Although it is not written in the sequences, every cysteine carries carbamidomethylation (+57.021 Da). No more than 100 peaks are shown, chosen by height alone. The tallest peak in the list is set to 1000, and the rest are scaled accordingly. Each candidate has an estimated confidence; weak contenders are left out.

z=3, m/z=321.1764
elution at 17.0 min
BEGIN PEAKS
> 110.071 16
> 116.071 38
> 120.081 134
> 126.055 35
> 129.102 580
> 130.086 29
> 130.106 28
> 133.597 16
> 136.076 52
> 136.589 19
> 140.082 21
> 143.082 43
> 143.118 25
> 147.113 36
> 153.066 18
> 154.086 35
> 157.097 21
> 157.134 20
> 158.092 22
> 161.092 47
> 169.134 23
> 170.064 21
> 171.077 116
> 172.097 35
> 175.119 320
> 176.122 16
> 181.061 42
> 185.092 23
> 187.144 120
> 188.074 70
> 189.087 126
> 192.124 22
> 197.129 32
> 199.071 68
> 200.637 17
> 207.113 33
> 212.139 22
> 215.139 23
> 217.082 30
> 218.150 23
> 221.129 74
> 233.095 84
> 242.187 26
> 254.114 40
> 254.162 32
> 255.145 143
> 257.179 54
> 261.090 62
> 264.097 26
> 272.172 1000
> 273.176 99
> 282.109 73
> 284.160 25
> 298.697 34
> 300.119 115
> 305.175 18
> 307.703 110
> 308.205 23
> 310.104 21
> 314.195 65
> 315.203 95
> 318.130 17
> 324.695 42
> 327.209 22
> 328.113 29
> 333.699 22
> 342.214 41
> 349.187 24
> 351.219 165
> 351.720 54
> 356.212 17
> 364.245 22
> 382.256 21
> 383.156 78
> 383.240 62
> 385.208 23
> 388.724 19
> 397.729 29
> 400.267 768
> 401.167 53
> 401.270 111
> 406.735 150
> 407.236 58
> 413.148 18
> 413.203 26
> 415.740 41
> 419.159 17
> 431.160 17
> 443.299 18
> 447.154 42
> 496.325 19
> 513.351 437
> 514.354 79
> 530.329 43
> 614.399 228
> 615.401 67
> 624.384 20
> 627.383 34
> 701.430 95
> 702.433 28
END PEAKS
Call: MESTIKPR (confident, 99%)
PTMs: none; Elemental formula: C40H72N12O13S; Bond coverage: 7 of 7; Protein's organism: Homo sapiens; Neutral mass: 960.507 Da; Order taken from the database: none
Peaks accounted for:
- y2(2+), 136.589
- y1-NH3, 158.092
- int ST-CO, 161.092
- int ST-H2O, 171.077
- y1, 175.119
- y1 M+1, 176.122
- int TI-CO, 187.144
- int ST, 189.087
- y3-NH3(2+), 192.124
- int TI-H2O, 197.129
- int ES-H2O, 199.071
- y3(2+), 200.637
- int TI, 215.139
- int ES, 217.082
- a2, 233.095
- int IK, 242.187
- y2-H2O, 254.162
- y2-NH3, 255.145
- y4(2+), 257.179
- b2, 261.090
- y2, 272.172
- y2 M+1, 273.176
- y5-H2O(2+), 298.697
- int EST-H2O, 300.119
- y5(2+), 307.703
- y5(2+) M+1, 308.205
- int EST, 318.130
- y6-H2O(2+), 342.214
- y6(2+), 351.219
- y6(2+) M+1, 351.720
- y3-H2O, 382.256
- y3-NH3, 383.240
- y3, 400.267
- y3 M+1, 401.270
- y7-H2O(2+), 406.735
- y7-H2O(2+) M+1, 407.236
- y7(2+), 415.740
- b4-H2O, 431.160
- y4-NH3, 496.325
- y4, 513.351
- y4 M+1, 514.354
- y5, 614.399
- y5 M+1, 615.401
- y6, 701.430
- y6 M+1, 702.433

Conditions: The material is from Homo sapiens. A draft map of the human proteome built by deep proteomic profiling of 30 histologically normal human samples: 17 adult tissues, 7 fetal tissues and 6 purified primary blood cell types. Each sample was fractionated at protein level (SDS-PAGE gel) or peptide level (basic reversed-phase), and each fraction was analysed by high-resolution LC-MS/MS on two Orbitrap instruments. Sample conditions: clinical group: histologically normal; time: adult; material: testis; extract: basic reversed-phase peptide fractionation; method: basic reversed-phase fractionation, LTQ Orbitrap Elite; fraction: 20. Digestion enzyme: trypsin. Fragmentation was done with HCD.